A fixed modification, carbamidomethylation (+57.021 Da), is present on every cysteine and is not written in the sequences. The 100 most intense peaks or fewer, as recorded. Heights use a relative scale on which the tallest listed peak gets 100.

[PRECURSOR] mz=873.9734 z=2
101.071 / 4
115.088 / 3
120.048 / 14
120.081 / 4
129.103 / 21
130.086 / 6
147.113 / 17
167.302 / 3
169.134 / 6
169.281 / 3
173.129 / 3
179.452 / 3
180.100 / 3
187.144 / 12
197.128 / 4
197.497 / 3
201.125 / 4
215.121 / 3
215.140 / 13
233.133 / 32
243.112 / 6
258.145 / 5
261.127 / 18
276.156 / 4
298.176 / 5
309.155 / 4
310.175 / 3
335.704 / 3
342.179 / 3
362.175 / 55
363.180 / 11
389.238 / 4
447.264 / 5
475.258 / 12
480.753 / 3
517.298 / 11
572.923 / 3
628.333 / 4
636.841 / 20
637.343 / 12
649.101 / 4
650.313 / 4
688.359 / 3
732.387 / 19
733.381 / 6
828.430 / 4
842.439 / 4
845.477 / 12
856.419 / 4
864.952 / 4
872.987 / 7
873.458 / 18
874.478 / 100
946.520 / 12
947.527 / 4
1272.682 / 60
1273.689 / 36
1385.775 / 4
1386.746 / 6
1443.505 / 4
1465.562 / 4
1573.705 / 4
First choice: TLM(ox)LPTQTISQGAIEK (99%)
Error: +5.1 ppm | Backbone bonds with an ion: 10 of 15 | From protein: Carbamoyl-phosphate synthase [ammonia], mitochondrial (CPS1, P31327) | Organism: Homo sapiens
Fragment assignments: 1272.682 -> y12+; 362.175 -> b3+; 1273.689 -> y12+ iso1; 233.133 -> internal-LM(ox)-CO; 129.103 -> y1-H2O+; 636.841 -> y12++; 732.387 -> y7+; 261.127 -> internal-LM(ox); 147.113 -> y1+; 215.140 -> b2+; 187.144 -> a2+; 845.477 -> y8+; 637.343 -> y12++ iso1; 946.520 -> y9+; 475.258 -> b4+; 363.180 -> b3+ iso1; 517.298 -> y5+; 130.086 -> y1-NH3+; 258.145 -> y2-H2O+; 447.264 -> a4+; 298.176 -> b3-CH4SO+; 276.156 -> y2+; 947.527 -> y9+ iso1; 197.128 -> b2-H2O+; 1385.775 -> y13+; 201.125 -> internal-IS; 628.333 -> y6-NH3+; 389.238 -> y3+; 101.071 -> Q immonium; 173.129 -> internal-IS-CO

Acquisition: In terms of species, the sample is from Homo sapiens. Sample details: method: Q Exactive, LC-MS/MS. Note that fragmentation was by HCD.